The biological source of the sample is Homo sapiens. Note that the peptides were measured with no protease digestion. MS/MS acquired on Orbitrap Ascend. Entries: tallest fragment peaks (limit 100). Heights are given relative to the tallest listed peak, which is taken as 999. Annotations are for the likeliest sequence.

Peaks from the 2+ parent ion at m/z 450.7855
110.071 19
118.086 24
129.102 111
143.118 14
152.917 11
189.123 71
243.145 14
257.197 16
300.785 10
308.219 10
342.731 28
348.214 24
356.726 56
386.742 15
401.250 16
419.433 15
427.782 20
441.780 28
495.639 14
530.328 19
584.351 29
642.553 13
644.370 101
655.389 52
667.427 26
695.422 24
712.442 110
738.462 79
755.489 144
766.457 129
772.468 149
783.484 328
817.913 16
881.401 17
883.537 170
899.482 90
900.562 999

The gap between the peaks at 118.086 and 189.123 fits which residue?
A residue mass of 71.037, that of alanine (A), matches the observed gap of 71.037.

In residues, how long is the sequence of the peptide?
9 amino acid residues.

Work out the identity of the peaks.
118.086 y1 | 189.123 y2 | 243.145 internal KGG | 257.197 b2 | 348.214 b7-17^2 | 356.726 b7^2 | 386.742 y8^2 | 441.780 parent-18^2 | 530.328 y6 | 644.370 y7 | 695.422 b7-17 | 712.442 b7 | 755.489 a8 | 766.457 b8-17 | 772.468 y8 | 783.484 b8 | 900.562 parent

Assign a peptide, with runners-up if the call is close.
KKNKGGVAV
Confidence: near certain, 99%

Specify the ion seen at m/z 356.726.
Ion: b7^2. m/z: 356.726. Corresponds to the first 7 residues (KKNKGGV), charge 2+.